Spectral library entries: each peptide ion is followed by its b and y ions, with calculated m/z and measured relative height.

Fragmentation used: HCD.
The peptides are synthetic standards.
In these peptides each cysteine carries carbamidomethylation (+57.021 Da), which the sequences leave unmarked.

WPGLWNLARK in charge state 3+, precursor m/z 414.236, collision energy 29
147.113 / 6 <y1>
244.171 / 7 <y4^2>
301.193 / 2 <y5^2>
303.214 / 11 <y2>
341.161 / 2 <b3>
374.251 / 54 <y3>
394.232 / 18 <y6^2>
450.774 / 10 <y7^2>
454.245 / 12 <b4>
479.285 / 30 <y8^2>
487.335 / 43 <y4>
527.811 / 100 <y9^2>
547.798 / 5 <b9^2>
601.378 / 79 <y5>
754.367 / 2 <b6>
787.457 / 53 <y6>
900.541 / 12 <y7>
957.563 / 33 <y8>

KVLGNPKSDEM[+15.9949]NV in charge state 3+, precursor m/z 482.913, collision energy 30
118.086 / 24 <y1>
228.171 / 19 <b2>
232.129 / 28 <y2>
305.190 / 1 <b6^2>
341.255 / 20 <b3>
398.276 / 11 <b4>
412.753 / 2 <b8^2>
470.267 / 44 <b9^2>
512.319 / 22 <b5>
534.788 / 100 <b10^2>
608.306 / 50 <b11^2>
665.327 / 30 <b12^2>
737.467 / 6 <b7>
939.526 / 5 <b9>
1068.568 / 3 <b10>

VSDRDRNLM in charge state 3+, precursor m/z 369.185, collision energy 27
150.058 / 3 <y1>
187.108 / 1 <b2>
263.142 / 1 <y2>
365.186 / 1 <b6^2>
402.711 / 6 <y6^2>
422.207 / 5 <b7^2>
460.224 / 6 <y7^2>
478.749 / 2 <b8^2>
503.740 / 100 <y8^2>
533.286 / 1 <y4>
648.313 / 1 <y5>

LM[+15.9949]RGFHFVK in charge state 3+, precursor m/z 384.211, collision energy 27
147.113 / 66 <y1>
197.128 / 3 <y3^2>
246.181 / 26 <y2>
265.658 / 35 <y4^2>
379.692 / 100 <b6^2>
393.250 / 46 <y3>
445.753 / 16 <y7^2>
453.226 / 67 <b7^2>
502.760 / 15 <b8^2>
519.271 / 50 <y8^2>
530.309 / 18 <y4>
621.318 / 22 <b5>
734.398 / 3 <y6>
758.377 / 32 <b6>

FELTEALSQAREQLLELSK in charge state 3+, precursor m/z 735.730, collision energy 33
147.113 / 12 <y1>
234.145 / 30 <y2>
277.118 / 100 <b2>
347.229 / 20 <y3>
390.202 / 10 <b3>
476.271 / 15 <y4>
491.250 / 3 <b4>
558.325 / 1 <y9^2>
589.356 / 7 <y5>
593.843 / 3 <y10^2>
657.872 / 4 <y11^2>
701.388 / 18 <y12^2>
757.930 / 23 <y13^2>
793.449 / 38 <y14^2>
857.970 / 37 <y15^2>
908.494 / 73 <y16^2>
959.541 / 1 <y8>
965.036 / 64 <y17^2>
1029.557 / 12 <y18^2>
1115.642 / 1 <y9>
1186.679 / 3 <y10>
1401.770 / 5 <y12>
1514.854 / 2 <y13>

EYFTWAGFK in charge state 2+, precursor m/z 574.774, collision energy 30
147.113 / 45 <y1>
293.113 / 19 <b2>
294.181 / 13 <y2>
351.203 / 36 <y3>
355.187 / 3 <y6^2>
422.240 / 47 <y4>
428.721 / 3 <y7^2>
608.319 / 72 <y5>
709.367 / 100 <y6>
856.435 / 84 <y7>
1019.499 / 4 <y8>

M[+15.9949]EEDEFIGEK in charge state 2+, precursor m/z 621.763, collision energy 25
147.113 / 18 <y1>
276.155 / 7 <y2>
277.085 / 55 <b2>
333.177 / 93 <y3>
361.690 / 1 <y6^2>
406.128 / 28 <b3>
446.261 / 28 <y4>
483.724 / 1 <y8^2>
521.155 / 11 <b4>
548.246 / 1 <y9^2>
593.329 / 33 <y5>
650.197 / 10 <b5>
722.372 / 21 <y6>
797.266 / 13 <b6>
837.399 / 65 <y7>
910.350 / 10 <b7>
966.441 / 100 <y8>
1095.484 / 24 <y9>

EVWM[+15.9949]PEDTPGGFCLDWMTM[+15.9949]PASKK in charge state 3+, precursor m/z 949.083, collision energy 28
147.113 / 10 <y1>
229.118 / 9 <b2>
362.240 / 11 <y3>
415.198 / 36 <b3>
530.330 / 61 <y5>
548.270 / 10 <y9^2>
562.233 / 21 <b4>
909.453 / 14 <y8>
921.423 / 55 <y16^2>
971.947 / 9 <y17^2>
1095.533 / 13 <y9>
1142.508 / 100 <y20^2>

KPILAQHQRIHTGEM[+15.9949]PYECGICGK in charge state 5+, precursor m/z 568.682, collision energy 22
147.113 / 1 <y1>
182.586 / 1 <y3^2>
204.134 / 3 <y2>
267.639 / 1 <y5^2>
347.654 / 11 <y6^2>
364.165 / 9 <y3>
394.742 / 1 <b7^2>
412.175 / 2 <y7^2>
477.249 / 3 <y4>
534.270 / 22 <y5>
542.234 / 4 <y9^2>
586.314 / 100 <b15^3>
618.665 / 5 <b16^3>
673.019 / 11 <b17^3>
694.301 / 35 <y6>
716.034 / 19 <b18^3>
769.377 / 1 <b19^3>
788.384 / 4 <b20^3>
823.344 / 32 <y7>
826.079 / 1 <b21^3>
878.967 / 3 <b15^2>
986.407 / 1 <y8>
1083.460 / 1 <y9>

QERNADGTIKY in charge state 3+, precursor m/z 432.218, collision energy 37
182.081 / 69 <y1>
212.134 / 3 <y3^2>
258.108 / 3 <b2>
262.658 / 3 <y4^2>
310.176 / 100 <y2>
414.210 / 21 <b3>
423.260 / 19 <y3>
524.308 / 7 <y4>
528.253 / 17 <b4>
581.329 / 10 <y5>
599.290 / 11 <b5>
714.317 / 21 <b6>
771.338 / 10 <b7>
872.386 / 13 <b8>

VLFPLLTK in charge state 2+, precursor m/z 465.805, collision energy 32
147.113 / 4 <y1>
213.160 / 51 <b2>
248.160 / 13 <y2>
286.194 / 12 <y5^2>
359.729 / 9 <y6^2>
360.228 / 4 <b3>
361.245 / 20 <y3>
474.329 / 9 <y4>
571.381 / 81 <y5>
718.450 / 100 <y6>
831.534 / 18 <y7>